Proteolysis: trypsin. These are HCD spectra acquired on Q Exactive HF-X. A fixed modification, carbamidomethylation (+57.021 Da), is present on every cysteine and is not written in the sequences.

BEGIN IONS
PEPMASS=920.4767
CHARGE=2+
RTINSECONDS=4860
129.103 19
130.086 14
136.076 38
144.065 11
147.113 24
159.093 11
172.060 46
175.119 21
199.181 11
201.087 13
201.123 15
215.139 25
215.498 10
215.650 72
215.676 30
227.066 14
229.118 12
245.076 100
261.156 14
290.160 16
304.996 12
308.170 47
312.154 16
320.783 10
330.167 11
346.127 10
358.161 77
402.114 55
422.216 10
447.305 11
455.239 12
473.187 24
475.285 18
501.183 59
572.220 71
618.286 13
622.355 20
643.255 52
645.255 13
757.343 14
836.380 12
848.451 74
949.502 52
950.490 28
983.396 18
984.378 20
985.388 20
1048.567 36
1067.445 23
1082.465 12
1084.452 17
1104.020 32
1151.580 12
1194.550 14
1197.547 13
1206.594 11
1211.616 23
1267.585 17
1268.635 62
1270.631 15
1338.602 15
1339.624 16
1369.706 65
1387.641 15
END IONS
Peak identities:
147.113: y1 +K
261.156: y2 +N
475.285: y4 +TL
622.355: y5 +F
848.451: y7 +PE
949.502: y8 +T
1048.567: y9 +V
1369.706: y12 +TGY
245.076: b2 +ED
358.161: b3 +I
129.103: y1-H2O
130.086: y1-NH3
227.066: b2-H2O
330.167: a3
136.076: imm. Y
Interpretation: EDILTGYVTPEFTLNK (prob. 99%)
Precursor mass error: +4.7 ppm
Cleavages seen: 10 of 15
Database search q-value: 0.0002
Precursor neutral mass: 1838.939 Da
Order taken from the database: E1-D2, T5-Y7, P10-E11, T13-L14